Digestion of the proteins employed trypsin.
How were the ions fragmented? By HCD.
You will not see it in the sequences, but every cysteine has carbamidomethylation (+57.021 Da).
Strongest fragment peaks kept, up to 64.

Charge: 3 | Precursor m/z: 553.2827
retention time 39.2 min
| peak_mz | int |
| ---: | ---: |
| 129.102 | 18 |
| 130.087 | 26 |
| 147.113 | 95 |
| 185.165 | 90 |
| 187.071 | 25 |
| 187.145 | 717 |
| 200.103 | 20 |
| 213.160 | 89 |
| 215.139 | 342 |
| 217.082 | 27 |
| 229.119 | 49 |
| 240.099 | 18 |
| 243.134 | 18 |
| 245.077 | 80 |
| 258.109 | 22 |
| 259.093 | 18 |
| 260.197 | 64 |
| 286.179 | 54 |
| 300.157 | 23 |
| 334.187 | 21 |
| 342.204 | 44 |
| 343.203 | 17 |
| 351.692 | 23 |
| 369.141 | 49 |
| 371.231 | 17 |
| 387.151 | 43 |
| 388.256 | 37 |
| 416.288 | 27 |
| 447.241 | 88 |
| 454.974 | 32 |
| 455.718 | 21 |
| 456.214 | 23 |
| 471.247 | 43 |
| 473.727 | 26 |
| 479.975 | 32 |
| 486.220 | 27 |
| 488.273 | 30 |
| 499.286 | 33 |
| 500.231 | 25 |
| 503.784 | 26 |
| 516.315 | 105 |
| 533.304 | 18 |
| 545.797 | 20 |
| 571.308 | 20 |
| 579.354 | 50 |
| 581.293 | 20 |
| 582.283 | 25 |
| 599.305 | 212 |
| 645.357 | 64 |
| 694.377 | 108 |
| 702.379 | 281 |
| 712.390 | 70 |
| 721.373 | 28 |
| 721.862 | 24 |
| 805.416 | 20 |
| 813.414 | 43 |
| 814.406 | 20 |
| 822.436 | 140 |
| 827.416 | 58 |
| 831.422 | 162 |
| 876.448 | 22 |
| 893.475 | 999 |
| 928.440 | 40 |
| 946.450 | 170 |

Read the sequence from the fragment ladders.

The precursor sits at m/z 553.2827 with charge 3+, so the neutral mass is 1656.826 Da.

y ions in order from the C-terminus, measured from water plus a proton (19.018):
y1 147.113: +128.095 = K
y2 260.197: +113.084 = L/I
y3 388.256: +128.059 = Q
y4 516.315: +128.059 = Q
y5 645.357: +129.042 = E
y6 702.379: +57.022 = G
y7 831.422: +129.043 = E
y8 946.450: +115.028 = perhaps D
How far from the last y ion to MH+? 711.38 = a stretch that the mass alone does not identify

The b ions, taken from the N-terminus, build up from a proton (1.007):
b2 213.160: +212.153 = a gap that may be L/I + V (this step gives no order)
b3 342.204: +129.044 = E
b4 471.247: +129.043 = E
b5 599.305: +128.058 = Q
b6 712.390: +113.085 = L/I
b7 827.416: +115.026 = perhaps D

These steps get as far as (212.153 Da)EEQL(115.026 Da)EGEQQLK, leaving the gaps open. I and L are not distinguished.

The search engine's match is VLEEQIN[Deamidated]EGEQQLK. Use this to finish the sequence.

212.153 Da is VL, whose residues add up to 212.152.
115.026 Da is N[Deamidated], whose residues add up to 115.027.
The whole peptide comes to 1656.821 Da, against 1656.826 measured.

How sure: 0.99
Peak labels: 129.102 is y1-H2O, 130.087 is y1-NH3, 147.113 is y1, 185.165 is a2, 213.160 is b2, 260.197 is y2, 342.204 is b3, 351.692 is y6^2, 369.141 is internal EEQ-H2O, 371.231 is y3-NH3, 387.151 is internal EEQ, 388.256 is y3, 471.247 is b4, 473.727 is y8^2, 486.220 is internal EQIN[Deamidated], 499.286 is y4-NH3, 516.315 is y4, 571.308 is a5, 581.293 is b5-H2O, 582.283 is b5-NH3, 599.305 is b5, 645.357 is y5, 694.377 is b6-H2O, 702.379 is y6, 712.390 is b6, 813.414 is y7-H2O, 827.416 is b7, 831.422 is y7, 928.440 is y8-H2O, 946.450 is y8